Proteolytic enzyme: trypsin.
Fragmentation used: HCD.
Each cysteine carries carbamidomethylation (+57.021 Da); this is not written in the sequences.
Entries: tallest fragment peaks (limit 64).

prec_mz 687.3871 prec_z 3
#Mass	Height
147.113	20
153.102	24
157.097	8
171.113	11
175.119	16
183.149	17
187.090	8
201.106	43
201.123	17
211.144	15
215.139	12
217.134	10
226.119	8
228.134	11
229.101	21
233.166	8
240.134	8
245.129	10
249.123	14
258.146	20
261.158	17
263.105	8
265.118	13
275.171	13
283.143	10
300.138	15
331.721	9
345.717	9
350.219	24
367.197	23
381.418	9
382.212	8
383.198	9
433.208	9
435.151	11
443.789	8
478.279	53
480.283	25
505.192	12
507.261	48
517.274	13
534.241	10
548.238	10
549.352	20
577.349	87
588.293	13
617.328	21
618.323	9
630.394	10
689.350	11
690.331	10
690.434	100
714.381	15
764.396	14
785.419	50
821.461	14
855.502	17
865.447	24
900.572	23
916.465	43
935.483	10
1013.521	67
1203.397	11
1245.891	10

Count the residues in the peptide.
18 residues.

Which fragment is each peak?
y1 at 147.113 | int(IG) at 171.113 | int(IP-CO) at 183.149 | int(PM-CO) at 201.106 | int(IP) at 211.144 | int(FP-CO) at 217.134 | b2 at 228.134 | int(PM) at 229.101 | int(IF-CO) at 233.166 | int(FP) at 245.129 | int(IF) at 261.158 | int(PMA) at 300.138 | b6²⁺ at 345.717 | int(LHV) at 350.219 | y3 at 367.197 | b4 at 478.279 | y4 at 480.283 | y9²⁺ at 507.261 | int(PMASF) at 534.241 | a5 at 549.352 | b5 at 577.349 | b6 at 690.434 | y6 at 714.381 | y7 at 785.419 | b8 at 900.572 | y8 at 916.465 | y9 at 1013.521

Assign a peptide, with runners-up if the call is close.
NLLHVIPIFPMASFIGYK
Confidence: secure
Next best: none close